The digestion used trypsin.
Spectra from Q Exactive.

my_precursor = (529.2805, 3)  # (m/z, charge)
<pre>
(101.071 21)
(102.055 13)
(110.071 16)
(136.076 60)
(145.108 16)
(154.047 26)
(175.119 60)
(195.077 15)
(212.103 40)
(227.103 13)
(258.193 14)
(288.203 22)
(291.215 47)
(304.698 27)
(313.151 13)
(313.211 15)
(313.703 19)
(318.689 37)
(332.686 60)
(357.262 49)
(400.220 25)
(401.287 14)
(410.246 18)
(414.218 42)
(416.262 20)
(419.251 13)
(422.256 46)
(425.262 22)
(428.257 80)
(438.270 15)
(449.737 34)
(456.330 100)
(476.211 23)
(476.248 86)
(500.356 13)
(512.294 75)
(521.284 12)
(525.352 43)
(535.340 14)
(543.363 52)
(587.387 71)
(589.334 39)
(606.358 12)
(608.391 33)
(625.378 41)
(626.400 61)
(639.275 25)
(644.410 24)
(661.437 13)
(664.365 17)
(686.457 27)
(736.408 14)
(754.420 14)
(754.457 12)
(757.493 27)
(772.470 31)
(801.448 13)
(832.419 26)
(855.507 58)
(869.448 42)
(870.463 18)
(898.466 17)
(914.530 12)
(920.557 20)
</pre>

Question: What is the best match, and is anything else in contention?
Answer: (itraq4)-TTELQDELSHLR, very strong, 99%

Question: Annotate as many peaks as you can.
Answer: b3 476.248, y4 512.294, y1 175.119, y7 869.448, y5 625.378, b4 589.334, b6 832.419, y3 425.262, y2 288.203, imm. Q 101.071, whole tag 145.108, imm. H 110.071, y6 754.420, y6-18 736.408, imm. E 102.055

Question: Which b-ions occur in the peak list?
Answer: b3, b4 and b6.

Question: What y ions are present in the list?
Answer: y1, y2, y3, y4, y5, y6 and y7.

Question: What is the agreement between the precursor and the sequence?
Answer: Theoretical m/z = 529.2816, thus error = -2.1 ppm.